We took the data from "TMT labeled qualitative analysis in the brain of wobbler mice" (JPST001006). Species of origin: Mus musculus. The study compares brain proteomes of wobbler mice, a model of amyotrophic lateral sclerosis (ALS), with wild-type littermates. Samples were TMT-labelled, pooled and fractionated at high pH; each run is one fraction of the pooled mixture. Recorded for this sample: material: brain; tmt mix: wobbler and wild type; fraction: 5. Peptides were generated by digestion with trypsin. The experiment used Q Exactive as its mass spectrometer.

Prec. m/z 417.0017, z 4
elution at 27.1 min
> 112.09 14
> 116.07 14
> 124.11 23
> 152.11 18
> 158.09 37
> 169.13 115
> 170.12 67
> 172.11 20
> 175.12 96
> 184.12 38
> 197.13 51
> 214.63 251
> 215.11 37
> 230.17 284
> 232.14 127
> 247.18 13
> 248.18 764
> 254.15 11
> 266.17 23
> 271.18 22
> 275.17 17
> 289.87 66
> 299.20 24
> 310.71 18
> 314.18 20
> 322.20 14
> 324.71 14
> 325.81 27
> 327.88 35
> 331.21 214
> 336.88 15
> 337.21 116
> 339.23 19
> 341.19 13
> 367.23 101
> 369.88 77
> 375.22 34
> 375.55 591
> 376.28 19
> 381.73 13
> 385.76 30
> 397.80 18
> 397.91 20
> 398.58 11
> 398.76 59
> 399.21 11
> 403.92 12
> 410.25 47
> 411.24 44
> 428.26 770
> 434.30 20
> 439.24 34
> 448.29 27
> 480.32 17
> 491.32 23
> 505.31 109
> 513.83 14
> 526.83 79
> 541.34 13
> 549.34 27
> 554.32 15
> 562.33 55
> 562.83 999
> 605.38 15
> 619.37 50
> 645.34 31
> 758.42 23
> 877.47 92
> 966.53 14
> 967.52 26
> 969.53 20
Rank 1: GILRQITINDLPVGR - high
Elemental formula: C73H129N23O21
Theoretical neutral mass: 1663.9733 Da
Mass error: +2.6 ppm
Share of listed intensity explained: 50%
Bonds covered: 7 of 14
Taxon: Mus musculus
Order not shown by the fragments: G1-I8
Ions assigned: imm. R-NH3 = 112.09; y1-NH3 = 158.09; int(PV-CO) = 169.13; y1 = 175.12; int(PV) = 197.13; y4 2+ = 214.63; y2-NH3 = 215.11; y2 = 232.14; int(PVG) = 254.15; y5 2+ = 271.18; y3-NH3 = 314.18; y3 = 331.21; y4-H2O = 410.25; y4-NH3 = 411.24; y4 = 428.26; b8 2+ = 448.29; b9 2+ = 505.31; b10-NH3 2+ = 554.32; b10 2+ = 562.83; b11 2+ = 619.37; y9-NH3 = 967.52